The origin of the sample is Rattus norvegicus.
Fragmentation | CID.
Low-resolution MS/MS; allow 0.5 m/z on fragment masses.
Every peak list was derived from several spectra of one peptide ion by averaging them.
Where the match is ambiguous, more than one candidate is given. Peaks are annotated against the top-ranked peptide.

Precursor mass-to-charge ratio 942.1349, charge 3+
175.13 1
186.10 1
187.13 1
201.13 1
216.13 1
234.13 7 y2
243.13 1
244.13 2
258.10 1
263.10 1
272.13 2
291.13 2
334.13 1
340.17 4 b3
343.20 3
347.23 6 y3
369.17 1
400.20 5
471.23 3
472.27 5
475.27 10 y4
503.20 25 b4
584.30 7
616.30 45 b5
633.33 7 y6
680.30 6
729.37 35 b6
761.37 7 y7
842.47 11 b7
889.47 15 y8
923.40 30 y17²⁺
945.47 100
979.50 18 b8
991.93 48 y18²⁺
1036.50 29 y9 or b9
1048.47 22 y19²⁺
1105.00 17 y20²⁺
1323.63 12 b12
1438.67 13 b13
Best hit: Q[-17.0265]VEYLLIHGTADDNVHFQQSAQISK
Chance of being right: 0.99
PTMs: cyclisation to pyroglutamate on Q1; Chemical formula: C125H190N34O41; Theoretical neutral mass: 2823.3828 Da; Matched intensity: 71%; Cleavages seen: 14 of 24; Protein match: Dipeptidyl peptidase 4 (Dpp4, P14740)